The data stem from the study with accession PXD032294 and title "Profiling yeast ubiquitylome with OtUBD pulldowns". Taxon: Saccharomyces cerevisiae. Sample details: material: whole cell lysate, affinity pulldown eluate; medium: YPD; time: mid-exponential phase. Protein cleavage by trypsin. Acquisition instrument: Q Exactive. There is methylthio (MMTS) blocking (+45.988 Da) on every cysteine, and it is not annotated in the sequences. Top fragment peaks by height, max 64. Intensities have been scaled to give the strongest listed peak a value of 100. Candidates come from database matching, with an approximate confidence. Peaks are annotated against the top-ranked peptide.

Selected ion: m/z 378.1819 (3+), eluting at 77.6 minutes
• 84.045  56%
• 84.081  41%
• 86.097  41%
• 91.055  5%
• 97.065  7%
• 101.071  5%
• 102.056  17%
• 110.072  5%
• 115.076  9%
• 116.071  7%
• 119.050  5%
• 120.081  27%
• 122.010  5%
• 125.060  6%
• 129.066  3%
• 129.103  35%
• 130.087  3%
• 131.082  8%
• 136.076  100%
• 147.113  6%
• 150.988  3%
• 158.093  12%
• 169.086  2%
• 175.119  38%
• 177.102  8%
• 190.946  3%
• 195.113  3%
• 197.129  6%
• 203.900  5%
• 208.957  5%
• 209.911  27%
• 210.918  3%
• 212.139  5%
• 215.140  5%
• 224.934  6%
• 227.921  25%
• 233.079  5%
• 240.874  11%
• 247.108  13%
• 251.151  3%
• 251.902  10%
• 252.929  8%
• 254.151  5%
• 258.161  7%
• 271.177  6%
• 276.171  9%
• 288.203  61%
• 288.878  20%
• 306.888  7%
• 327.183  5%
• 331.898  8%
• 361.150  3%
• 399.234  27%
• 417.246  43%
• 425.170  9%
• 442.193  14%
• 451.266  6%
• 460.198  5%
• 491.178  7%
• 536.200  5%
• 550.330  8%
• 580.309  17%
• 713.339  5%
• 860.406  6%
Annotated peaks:
| m/z | ion |
|---|---|
| 175.119 | y1 +R |
| 288.203 | y2 +I |
| 417.246 | y3 +E |
| 580.309 | y4 +Y |
| 276.171 | b2 +KF |
| 425.170 | b3 +C |
| 158.093 | y1-NH3 |
| 271.177 | y2-NH3 |
| 399.234 | y3-H2O |
| 258.161 | b2-H2O |
| 536.200 | b4-NH3 |
| 84.045 | imm E-H2O |
| 84.081 | imm K-NH3 |
| 86.097 | imm L/I |
| 101.071 | imm Q |
| 102.056 | imm E |
| 120.081 | imm F |
| 136.076 | imm Y |
Potential peptides: {"KFCQYEIR": "confident, 99%"}
Mods: only the fixed ones; Chemical formula: C50H77N13O13S2; Calculated mass: 1131.5205 Da; Organism: Saccharomyces cerevisiae; Observed mass: 1131.524 Da; Order not shown by the fragments: K1-F2